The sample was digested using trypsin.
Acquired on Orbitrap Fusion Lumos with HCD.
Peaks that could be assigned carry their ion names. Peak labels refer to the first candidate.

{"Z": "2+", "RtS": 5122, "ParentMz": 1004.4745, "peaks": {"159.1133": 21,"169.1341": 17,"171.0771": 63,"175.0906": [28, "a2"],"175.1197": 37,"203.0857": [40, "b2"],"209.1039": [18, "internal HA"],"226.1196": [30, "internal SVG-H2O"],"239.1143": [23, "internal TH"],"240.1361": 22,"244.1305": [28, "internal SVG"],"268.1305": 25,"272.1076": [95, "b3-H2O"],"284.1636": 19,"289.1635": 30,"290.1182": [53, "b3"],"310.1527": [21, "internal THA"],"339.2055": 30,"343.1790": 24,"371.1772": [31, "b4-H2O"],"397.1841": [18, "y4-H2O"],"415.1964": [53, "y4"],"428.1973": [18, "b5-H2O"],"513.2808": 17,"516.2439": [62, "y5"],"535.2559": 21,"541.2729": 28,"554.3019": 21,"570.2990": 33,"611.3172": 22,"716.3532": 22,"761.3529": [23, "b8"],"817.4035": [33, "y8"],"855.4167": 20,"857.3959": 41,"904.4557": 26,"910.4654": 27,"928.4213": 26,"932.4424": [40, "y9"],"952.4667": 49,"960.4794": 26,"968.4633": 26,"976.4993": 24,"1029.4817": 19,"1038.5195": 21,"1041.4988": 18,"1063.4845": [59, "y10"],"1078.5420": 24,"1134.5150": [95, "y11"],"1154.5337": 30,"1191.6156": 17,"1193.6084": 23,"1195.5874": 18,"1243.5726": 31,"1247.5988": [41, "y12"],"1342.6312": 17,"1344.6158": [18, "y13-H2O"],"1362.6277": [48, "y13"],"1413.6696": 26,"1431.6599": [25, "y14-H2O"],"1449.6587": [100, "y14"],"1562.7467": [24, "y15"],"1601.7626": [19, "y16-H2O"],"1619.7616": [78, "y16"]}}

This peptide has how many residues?
Number of residues: 20.

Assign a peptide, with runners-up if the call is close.
MASVGLSDIAMDTTVTHATS
Conf.: 99%

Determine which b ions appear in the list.
b2, b3 and b8.

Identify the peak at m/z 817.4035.
m/z 817.4035 = y8; the last 8 residues (TTVTHATS), charge 1+.

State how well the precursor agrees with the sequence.
The calculated value is m/z 1004.4717, and the resulting error is +2.8 ppm.

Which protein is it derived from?
Basement membrane-specific heparan sulfate proteoglycan core protein (HSPG2, P98160), residues 702 to 721.